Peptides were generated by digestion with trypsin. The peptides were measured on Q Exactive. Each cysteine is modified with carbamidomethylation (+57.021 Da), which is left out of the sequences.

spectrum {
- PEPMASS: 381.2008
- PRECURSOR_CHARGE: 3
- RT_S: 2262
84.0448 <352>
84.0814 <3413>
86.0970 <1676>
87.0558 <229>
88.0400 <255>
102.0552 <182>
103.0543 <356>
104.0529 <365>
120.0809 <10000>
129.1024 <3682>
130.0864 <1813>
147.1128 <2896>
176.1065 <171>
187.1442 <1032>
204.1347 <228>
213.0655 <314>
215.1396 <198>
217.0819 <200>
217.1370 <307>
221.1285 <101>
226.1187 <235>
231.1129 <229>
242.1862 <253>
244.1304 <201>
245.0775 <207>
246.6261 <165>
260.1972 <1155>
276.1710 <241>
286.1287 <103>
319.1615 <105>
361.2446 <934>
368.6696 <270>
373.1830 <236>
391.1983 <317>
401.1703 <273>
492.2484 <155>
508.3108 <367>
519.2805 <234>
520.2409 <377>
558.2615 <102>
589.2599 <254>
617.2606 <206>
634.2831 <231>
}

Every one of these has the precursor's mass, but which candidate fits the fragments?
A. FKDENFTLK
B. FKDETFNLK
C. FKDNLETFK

FKDENFTLK, choice A.

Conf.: secure
Peaks accounted for:
147.1128  y1
260.1972  y2
361.2446  y3
508.3108  y4
276.1710  b2
391.1983  b3
520.2409  b4
634.2831  b5
129.1024  y1-H2O
130.0864  y1-NH3
242.1862  y2-H2O
373.1830  b3-H2O
617.2606  b5-NH3
492.2484  a4
187.1442  internal TL-CO
215.1396  internal TL
217.0819  internal DE-CO
244.1304  internal KD
245.0775  internal DE
84.0448  imm E-H2O
84.0814  imm K-NH3
86.0970  imm L/I
87.0558  imm N
88.0400  imm D
102.0552  imm E
120.0809  imm F